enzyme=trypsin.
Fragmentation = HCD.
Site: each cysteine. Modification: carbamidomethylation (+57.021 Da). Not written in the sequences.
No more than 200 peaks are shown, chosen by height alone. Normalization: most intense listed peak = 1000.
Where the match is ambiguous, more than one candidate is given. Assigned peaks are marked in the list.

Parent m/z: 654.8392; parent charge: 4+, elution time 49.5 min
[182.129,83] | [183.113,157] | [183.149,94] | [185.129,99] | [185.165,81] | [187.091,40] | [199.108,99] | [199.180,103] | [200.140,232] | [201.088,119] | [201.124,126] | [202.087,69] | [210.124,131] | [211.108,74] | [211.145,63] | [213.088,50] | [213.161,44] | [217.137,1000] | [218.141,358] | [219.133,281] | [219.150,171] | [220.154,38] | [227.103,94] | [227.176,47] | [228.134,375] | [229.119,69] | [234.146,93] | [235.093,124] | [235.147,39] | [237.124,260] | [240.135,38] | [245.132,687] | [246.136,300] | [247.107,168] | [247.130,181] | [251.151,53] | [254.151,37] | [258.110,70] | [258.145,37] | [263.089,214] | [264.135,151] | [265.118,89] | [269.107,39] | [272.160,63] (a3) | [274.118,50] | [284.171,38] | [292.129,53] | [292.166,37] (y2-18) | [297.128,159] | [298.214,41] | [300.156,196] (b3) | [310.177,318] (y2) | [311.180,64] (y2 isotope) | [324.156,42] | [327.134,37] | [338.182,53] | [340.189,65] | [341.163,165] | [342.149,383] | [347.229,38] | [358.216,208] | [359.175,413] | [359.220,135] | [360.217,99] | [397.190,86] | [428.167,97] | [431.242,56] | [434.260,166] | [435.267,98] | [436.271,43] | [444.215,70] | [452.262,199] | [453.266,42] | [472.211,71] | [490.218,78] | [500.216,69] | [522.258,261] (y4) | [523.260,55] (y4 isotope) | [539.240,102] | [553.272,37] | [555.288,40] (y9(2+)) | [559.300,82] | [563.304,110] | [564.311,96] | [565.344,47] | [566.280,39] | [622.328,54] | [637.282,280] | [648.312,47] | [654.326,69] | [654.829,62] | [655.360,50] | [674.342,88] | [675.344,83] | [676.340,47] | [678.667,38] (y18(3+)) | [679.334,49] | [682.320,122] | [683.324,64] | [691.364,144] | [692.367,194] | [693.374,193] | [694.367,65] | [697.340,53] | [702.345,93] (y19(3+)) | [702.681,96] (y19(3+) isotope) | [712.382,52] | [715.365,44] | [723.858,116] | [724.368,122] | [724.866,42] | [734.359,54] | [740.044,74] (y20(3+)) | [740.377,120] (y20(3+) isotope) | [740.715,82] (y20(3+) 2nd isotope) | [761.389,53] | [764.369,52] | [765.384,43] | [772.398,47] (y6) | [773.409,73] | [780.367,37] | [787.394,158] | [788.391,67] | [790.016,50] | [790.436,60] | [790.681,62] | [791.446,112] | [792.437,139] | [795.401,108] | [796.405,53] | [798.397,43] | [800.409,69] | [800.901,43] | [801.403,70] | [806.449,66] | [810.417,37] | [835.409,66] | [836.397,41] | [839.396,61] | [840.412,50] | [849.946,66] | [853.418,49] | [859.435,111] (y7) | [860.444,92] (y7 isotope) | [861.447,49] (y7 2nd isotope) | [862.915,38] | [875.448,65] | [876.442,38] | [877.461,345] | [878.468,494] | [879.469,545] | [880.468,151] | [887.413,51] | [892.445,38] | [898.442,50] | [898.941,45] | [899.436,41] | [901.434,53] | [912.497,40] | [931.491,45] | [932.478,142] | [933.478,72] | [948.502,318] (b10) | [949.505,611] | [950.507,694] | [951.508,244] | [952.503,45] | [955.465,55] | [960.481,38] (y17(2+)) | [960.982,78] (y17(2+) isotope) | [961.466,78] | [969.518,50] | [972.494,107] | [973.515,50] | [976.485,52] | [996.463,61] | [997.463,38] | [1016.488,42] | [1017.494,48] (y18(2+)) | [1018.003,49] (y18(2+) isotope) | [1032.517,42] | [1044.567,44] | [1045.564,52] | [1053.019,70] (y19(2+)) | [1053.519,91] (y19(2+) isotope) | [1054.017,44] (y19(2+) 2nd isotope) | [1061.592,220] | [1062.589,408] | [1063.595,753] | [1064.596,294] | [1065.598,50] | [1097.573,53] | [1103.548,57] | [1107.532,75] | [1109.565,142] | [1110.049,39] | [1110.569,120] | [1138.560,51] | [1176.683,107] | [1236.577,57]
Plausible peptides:
1. VAEVLANGGHDVTMIHLSHLPDYK: fairly high, 90%
PTMs: none; Molecular formula: C116H182N32O35S; Calculated mass: 2615.3166 Da; Precursor error: +4.2 ppm; Intensity explained: 11%; Bond coverage: 11 of 23; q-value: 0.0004; Order not shown by the fragments: V1-E3, G8-H10, D11-I15, H16-L17, H19-L20, P21-D22, Y23-K24
Probable co-eluting peptide: QYPEPIEMTYM[+15.9949]LPAHK, 3+, precursor 655.32. Ions: y2 284.171, b2 292.129, y4 452.262, y5 565.344, y6 712.382, y7 875.448, y9 1107.532, y10 1236.577